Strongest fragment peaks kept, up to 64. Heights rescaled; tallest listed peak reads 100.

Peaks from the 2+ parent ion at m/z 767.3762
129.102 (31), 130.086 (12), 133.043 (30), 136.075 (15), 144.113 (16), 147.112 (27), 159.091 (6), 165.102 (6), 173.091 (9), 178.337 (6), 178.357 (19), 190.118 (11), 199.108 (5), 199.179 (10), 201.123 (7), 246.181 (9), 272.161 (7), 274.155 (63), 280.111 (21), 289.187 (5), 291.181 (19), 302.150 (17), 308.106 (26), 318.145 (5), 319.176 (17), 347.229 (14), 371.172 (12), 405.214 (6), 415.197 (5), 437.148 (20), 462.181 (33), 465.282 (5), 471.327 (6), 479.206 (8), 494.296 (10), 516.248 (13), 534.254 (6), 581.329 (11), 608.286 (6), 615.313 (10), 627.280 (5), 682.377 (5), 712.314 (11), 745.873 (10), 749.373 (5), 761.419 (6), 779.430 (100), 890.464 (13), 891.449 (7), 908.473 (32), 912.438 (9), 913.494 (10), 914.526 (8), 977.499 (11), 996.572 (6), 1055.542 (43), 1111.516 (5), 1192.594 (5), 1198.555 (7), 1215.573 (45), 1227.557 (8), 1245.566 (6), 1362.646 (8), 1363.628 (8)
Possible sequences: {"K(carb)FC(cam)FEPTSFTVK": 0.85}
Formula: C71H104N16O20S; Mass error: +2.9 ppm; Explained intensity: 65%; Backbone bonds with an ion: 11 of 11; Order not fixed by the main ion series: none
What each peak is:
129.102  y1-H2O
130.086  y1-NH3
133.043  immonium C(cam)
144.113  a1
147.112  y1
199.108  int. PT
201.123  int. TV
246.181  y2
280.111  int. FC(cam)-CO
291.181  a2
302.150  b2-NH3
308.106  int. FC(cam)
319.176  b2
347.229  y3
437.148  int. C(cam)FE
462.181  b3-NH3
479.206  b3
494.296  y4
534.254  int. PTSFT
581.329  y5
608.286  y10 2+
682.377  y6
761.419  y7-H2O
779.430  y7
890.464  y8-H2O
891.449  y8-NH3
908.473  y8
1055.542  y9
1198.555  y10-NH3
1215.573  y10
1362.646  y11

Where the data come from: The sample was taken from Arabidopsis thaliana. The sample: material: whole seedlings; time: 11 days old. Digestion protease: trypsin. Tandem mass spectra were obtained on Orbitrap Fusion Lumos by means of HCD fragmentation.